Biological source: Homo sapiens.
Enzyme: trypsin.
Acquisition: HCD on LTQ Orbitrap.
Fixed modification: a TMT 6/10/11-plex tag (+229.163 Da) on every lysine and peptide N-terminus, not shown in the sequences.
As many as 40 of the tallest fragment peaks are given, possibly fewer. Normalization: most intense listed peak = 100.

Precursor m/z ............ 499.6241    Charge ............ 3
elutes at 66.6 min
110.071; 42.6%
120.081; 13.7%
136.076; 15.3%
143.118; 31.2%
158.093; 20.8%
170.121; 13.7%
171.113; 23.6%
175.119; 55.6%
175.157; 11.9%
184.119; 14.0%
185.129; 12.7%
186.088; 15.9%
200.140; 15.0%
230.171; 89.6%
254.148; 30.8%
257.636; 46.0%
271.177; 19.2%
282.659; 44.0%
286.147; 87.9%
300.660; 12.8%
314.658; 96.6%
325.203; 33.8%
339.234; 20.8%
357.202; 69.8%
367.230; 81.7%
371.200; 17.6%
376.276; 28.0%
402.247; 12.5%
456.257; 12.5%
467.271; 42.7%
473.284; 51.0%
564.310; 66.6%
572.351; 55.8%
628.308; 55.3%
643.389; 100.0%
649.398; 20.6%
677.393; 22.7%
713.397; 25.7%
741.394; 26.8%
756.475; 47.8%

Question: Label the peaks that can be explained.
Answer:
175.119 y1
402.247 y3
473.284 y4
572.351 y5
643.389 y6
756.475 y7
367.230 b1
184.119 b1²⁺
257.636 b2²⁺
286.147 b3²⁺
628.308 b4
314.658 b4²⁺
741.394 b5
371.200 b5²⁺
158.093 y1-NH3
271.177 y2-NH3
456.257 y4-NH3
564.310 b4-CH4SO
677.393 b5-CH4SO
339.234 a1
713.397 a5
143.118 internal-GI-CO
171.113 internal-GI
185.129 internal-LA
186.088 internal-AN
110.071 imm H
230.171 whole tag

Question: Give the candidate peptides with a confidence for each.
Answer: HM[Oxidation]GGILAVANIR
Probability correct: 99%

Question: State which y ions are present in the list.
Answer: y1, y3, y4, y5, y6 and y7.

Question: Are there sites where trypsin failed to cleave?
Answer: No missed sites.

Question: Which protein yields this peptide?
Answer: Prolyl endopeptidase (PREP, P48147), residues 494 to 505.

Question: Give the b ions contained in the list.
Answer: b1, b2, b3, b4 and b5.